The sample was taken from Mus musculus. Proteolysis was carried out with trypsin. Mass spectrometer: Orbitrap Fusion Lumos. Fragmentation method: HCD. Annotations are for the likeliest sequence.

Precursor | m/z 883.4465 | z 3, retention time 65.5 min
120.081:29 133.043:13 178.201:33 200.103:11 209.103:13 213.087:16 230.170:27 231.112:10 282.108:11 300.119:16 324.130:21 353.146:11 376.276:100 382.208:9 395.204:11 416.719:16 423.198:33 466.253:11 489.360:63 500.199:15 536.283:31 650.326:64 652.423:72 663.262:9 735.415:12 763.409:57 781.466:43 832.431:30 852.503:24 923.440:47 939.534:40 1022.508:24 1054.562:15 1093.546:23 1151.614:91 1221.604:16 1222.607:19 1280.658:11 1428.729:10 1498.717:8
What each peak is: 376.28 = y1 +K[TMT6plex] | 489.36 = y2 +I | 652.42 = y3 +Y | 781.47 = y4 +E | 852.50 = y5 +A | 939.53 = y6 +S | 1054.56 = y7 +D | 1151.61 = y8 +P | 1280.66 = y9 +E | 209.10 = b2 +HA | 324.13 = b3 +D | 423.20 = b4 +V | 536.28 = b5 +L | 650.33 = b6 +N | 763.41 = b7 +L | 382.21 = b7^2+ | 923.44 = b8 +C[Carbamidomethyl] | 1022.51 = b9 +V | 1093.55 = b10 +A | 1221.60 = b11 +Q | 395.20 = a4 | 735.42 = a7 | 200.10 = internal AQ | 213.09 = internal PD | 282.11 = internal PDS-H2O | 300.12 = internal PDS | 500.20 = internal PDSAE | 663.26 = internal PDSAEY | 120.08 = imm. F | 133.04 = imm. C(cam) | 230.17 = whole tag | 1222.61 = b11 isotope
Top hit: HADVLNLC[Carbamidomethyl]VAQFEPDSAEYIK[TMT6plex] (0.99)
Mods: carbamidomethylation on C8 and a TMT 6/10/11-plex tag on K21; Elemental formula: C115[13C]4H183N28[15N]O37S; Explained intensity: 88%; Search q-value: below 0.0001; Protein match: Small ribosomal subunit protein mS22 (Mrps22, Q9CXW2); Protein's organism: Mus musculus